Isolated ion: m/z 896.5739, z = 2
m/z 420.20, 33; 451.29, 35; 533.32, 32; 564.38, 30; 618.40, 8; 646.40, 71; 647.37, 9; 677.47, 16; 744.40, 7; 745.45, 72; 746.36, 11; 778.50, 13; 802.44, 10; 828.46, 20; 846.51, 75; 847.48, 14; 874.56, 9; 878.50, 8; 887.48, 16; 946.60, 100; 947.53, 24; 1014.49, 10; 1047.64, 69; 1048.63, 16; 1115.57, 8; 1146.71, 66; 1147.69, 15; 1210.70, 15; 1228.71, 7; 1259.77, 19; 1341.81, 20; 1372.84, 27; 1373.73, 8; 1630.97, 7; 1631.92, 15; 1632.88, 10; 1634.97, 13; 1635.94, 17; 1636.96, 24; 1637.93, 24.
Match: (tmtpro)-DLIVTPATILK(tmtpro)
Posterior probability: 99%
Modifications: a TMTpro tag on the N-terminus and a TMTpro tag on K11
Precursor mass error: -1.9 ppm
Explained intensity: 86%
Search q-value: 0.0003
Protein match: Branched-chain-amino-acid aminotransferase, cytosolic (BCAT1, P54687)
Peak labels:
m/z 420.20, 33 b1+; 451.29, 35 y1+; 533.32, 32 b2+; 564.38, 30 y2+; 618.40, 8 a3+; 646.40, 71 b3+; 647.37, 9 b3+ 13C; 677.47, 16 y3+; 744.40, 7 n/a; 745.45, 72 b4+; 746.36, 11 b4+ 13C; 778.50, 13 y4+; 802.44, 10 n/a; 828.46, 20 b5-H2O+; 846.51, 75 b5+; 847.48, 14 b5+ 13C; 874.56, 9 n/a; 878.50, 8 n/a; 887.48, 16 p-H2O++; 946.60, 100 y6+; 947.53, 24 y6+ 13C; 1014.49, 10 b7+; 1047.64, 69 y7+; 1048.63, 16 y7+ 13C; 1115.57, 8 b8+; 1146.71, 66 y8+; 1147.69, 15 y8+ 13C; 1210.70, 15 b9-H2O+; 1228.71, 7 b9+; 1259.77, 19 y9+; 1341.81, 20 b10+; 1372.84, 27 y10+; 1373.73, 8 y10+ 13C; 1630.97, 7 n/a; 1631.92, 15 n/a; 1632.88, 10 n/a; 1634.97, 13 n/a; 1635.94, 17 n/a; 1636.96, 24 n/a; 1637.93, 24 n/a.

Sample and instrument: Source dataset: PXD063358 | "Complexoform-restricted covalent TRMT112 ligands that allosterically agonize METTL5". The specimen is from Homo sapiens. The sample: strain: Ramos; material: cells; extract: streptavidin enrichment of probe-labelled proteins (protein-directed ABPP); method: TMT multiplex, MS3, Orbitrap; multiplexed conditions: DMSO or competitors FWG-1A, FWG-1B, FWG-2A, FWG-2B (50 µM, 3 h) followed by alkyne probes FWG-3A, FWG-3B, FWG-4A, FWG-4B (10 µM, 1 h); fraction: 09. The protease used was trypsin. Precursors were fragmented using CID. Fragment masses are of low resolution, good to about 0.5 m/z.